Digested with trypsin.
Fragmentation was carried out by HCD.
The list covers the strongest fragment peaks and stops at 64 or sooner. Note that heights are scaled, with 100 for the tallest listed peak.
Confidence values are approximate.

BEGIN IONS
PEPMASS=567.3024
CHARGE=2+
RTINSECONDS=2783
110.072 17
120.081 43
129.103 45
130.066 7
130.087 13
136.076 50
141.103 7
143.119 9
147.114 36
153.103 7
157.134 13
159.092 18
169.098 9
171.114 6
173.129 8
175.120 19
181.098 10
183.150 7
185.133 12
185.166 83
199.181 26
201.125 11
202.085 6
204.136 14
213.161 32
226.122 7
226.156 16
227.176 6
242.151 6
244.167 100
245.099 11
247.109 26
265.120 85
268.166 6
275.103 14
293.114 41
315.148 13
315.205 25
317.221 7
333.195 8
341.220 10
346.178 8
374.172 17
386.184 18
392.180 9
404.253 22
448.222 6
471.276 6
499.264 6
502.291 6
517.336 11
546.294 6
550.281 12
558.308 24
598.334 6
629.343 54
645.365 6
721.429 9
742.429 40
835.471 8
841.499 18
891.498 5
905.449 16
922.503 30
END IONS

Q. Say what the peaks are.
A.
y2: 244.17
a2: 265.12
internal VI-CO: 185.17
y6: 629.34
imm(Y): 136.08
y1-H2O: 129.10
b2: 293.11
y7: 742.43
y1: 147.11
internal VI: 213.16
y3: 315.21
y5: 558.31
internal AGWA: 386.18
imm(W): 159.09
y8: 841.50
b3-H2O: 374.17
y2-H2O: 226.16
b2-H2O: 275.10
internal AGW: 315.15
y1-NH3: 130.09
internal VIAG: 341.22
b3: 392.18
internal AP: 169.10
internal AP-CO: 141.10
internal IAG: 242.15

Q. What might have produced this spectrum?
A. EYVIAGWAPK 99%

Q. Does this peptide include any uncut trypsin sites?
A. There are none.

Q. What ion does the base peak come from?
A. The m/z 244.167 peak is y2, meaning the last 2 residues (PK), charge 1+.

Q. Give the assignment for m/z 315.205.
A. For m/z 315.205, the assignment is y3: the last 3 residues (APK), charge 1+.